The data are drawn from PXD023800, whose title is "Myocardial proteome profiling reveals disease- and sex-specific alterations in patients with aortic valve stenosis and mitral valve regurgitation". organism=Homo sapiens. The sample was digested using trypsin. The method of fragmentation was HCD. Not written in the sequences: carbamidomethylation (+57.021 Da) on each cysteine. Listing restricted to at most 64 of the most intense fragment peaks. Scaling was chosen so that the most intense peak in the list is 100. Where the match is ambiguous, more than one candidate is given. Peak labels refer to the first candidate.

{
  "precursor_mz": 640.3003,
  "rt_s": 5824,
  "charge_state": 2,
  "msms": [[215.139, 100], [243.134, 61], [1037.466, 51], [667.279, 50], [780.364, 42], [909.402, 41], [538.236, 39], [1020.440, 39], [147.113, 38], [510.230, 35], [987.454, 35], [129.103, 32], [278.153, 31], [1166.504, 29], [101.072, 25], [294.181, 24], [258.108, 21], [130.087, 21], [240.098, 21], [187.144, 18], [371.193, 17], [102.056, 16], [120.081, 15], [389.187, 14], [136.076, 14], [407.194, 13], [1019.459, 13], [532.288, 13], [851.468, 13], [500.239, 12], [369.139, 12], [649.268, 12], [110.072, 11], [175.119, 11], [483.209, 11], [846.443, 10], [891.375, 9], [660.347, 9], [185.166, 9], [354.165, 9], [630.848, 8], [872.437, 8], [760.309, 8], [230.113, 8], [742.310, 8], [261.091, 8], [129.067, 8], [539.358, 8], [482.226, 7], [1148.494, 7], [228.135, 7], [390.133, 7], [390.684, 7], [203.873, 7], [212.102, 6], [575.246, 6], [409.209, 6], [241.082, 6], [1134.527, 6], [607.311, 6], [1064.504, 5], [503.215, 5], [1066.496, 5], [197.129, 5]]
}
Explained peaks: [(215.139, "a2"), (243.134, "b2"), (1037.466, "y8"), (667.279, "y5"), (780.364, "y6"), (909.402, "y7"), (538.236, "y4"), (1020.440, "y8-NH3"), (147.113, "y1"), (510.230, "y8-H2O++"), (129.103, "y1-H2O"), (278.153, "y2"), (1166.504, "y9"), (101.072, "immonium Q"), (258.108, "internal EQ"), (130.087, "y1-NH3"), (240.098, "internal EQ-H2O"), (371.193, "b3"), (102.056, "immonium E"), (389.187, "y3-H2O"), (407.194, "y3"), (1019.459, "y8-H2O"), (500.239, "b4"), (649.268, "y5-H2O"), (483.209, "b4-NH3"), (354.165, "b3-NH3"), (230.113, "internal EQ-CO"), (261.091, "internal EM"), (482.226, "b4-H2O"), (1148.494, "y9-H2O"), (390.133, "internal EME"), (390.684, "y6++"), (575.246, "y9-NH3++"), (503.215, "internal EIEM")]
Peptide call: IEQEIEMEMK
Conf.: 99%
From protein: Titin (TTN, Q8WZ42); Observed mass: 1278.586 Da; Order not fixed by the main ion series: none